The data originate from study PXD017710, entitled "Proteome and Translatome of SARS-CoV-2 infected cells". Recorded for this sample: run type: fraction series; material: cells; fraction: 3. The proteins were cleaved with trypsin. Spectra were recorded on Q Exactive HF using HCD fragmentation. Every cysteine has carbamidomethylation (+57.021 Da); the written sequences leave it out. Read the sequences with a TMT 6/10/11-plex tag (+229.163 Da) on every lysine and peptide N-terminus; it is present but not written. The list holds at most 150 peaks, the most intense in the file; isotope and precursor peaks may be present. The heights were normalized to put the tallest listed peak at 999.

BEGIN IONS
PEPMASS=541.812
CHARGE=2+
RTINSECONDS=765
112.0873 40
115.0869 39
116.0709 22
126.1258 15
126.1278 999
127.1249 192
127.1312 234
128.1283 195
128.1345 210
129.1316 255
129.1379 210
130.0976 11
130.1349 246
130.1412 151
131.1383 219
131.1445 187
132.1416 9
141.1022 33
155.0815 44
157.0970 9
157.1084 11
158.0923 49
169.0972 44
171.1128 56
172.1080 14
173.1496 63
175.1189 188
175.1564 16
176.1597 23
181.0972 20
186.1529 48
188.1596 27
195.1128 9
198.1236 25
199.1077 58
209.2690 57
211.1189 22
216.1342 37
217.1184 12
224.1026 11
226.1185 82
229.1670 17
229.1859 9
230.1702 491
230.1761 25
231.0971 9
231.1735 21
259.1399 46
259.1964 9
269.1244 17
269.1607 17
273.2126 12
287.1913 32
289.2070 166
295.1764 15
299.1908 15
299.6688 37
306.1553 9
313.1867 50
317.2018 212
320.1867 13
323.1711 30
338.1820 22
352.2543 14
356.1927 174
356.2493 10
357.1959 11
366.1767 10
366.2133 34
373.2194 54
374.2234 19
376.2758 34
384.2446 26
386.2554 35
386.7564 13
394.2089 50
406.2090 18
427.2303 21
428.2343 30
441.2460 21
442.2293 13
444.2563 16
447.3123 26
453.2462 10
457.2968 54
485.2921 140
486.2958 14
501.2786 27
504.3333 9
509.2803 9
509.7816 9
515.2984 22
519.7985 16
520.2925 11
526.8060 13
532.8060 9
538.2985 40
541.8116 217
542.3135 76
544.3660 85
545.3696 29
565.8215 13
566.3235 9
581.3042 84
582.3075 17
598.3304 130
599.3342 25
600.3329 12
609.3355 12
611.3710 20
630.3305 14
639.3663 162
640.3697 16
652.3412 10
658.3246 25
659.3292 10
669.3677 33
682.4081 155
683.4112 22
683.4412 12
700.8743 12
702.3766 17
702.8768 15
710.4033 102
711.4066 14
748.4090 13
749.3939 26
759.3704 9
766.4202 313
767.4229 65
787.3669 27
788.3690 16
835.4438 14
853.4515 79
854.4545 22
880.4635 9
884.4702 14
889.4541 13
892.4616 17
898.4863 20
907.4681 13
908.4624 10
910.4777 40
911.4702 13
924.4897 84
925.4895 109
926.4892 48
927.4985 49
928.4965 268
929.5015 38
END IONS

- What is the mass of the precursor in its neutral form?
  A neutral mass of 1081.609 Da follows from (m/z − 1.00728) × 2.

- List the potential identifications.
  SPAPGAPTR (0.99)

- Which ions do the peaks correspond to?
  112.0873 -> Imm-R-NH3; 126.1258 -> tag reporter; 126.1278 -> tag reporter; 127.1249 -> tag reporter; 127.1312 -> tag reporter; 128.1283 -> tag reporter; 128.1345 -> tag reporter; 129.1316 -> tag reporter; 129.1379 -> tag reporter; 130.1349 -> tag reporter; 130.1412 -> tag reporter; 131.1383 -> tag reporter; 131.1445 -> tag reporter; 132.1416 -> tag reporter iso1; 141.1022 -> internal-PA-CO; 155.0815 -> internal-PG; 157.1084 -> y1-H2O; 158.0923 -> y1-NH3; 169.0972 -> internal-PA; 171.1128 -> internal-PT-CO; 175.1189 -> y1; 181.0972 -> internal-PT-H2O; 199.1077 -> internal-PT; 226.1185 -> internal-APG; 230.1702 -> tag ion; 231.1735 -> tag ion iso1; 259.1399 -> y2-NH3; 289.2070 -> a1; 299.6688 -> y6^2; 317.2018 -> b1; 323.1711 -> internal-PAPG; 356.1927 -> y3-NH3; 357.1959 -> y3-NH3 iso1; 373.2194 -> y3; 374.2234 -> y3 iso1; 394.2089 -> internal-PAPGA; 427.2303 -> y4-NH3; 444.2563 -> y4; 457.2968 -> a3; 485.2921 -> b3; 486.2958 -> b3 iso1; 501.2786 -> y5; 532.8060 -> p-H2O^2; 541.8116 -> p^2; 542.3135 -> p^2 iso1; 581.3042 -> y6-NH3; 582.3075 -> y6-NH3 iso1; 598.3304 -> y6; 599.3342 -> y6 iso1; 600.3329 -> y6 iso2; 611.3710 -> a5; 639.3663 -> b5; 640.3697 -> b5 iso1; 652.3412 -> y7-NH3; 669.3677 -> y7; 682.4081 -> a6; 683.4112 -> a6 iso1; 710.4033 -> b6; 711.4066 -> b6 iso1; 748.4090 -> y8-H2O; 749.3939 -> y8-NH3; 766.4202 -> y8; 767.4229 -> y8 iso1

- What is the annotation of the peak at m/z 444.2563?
  The peak at m/z 444.2563 belongs to y4, i.e. the last 4 residues (APTR), charge 1+.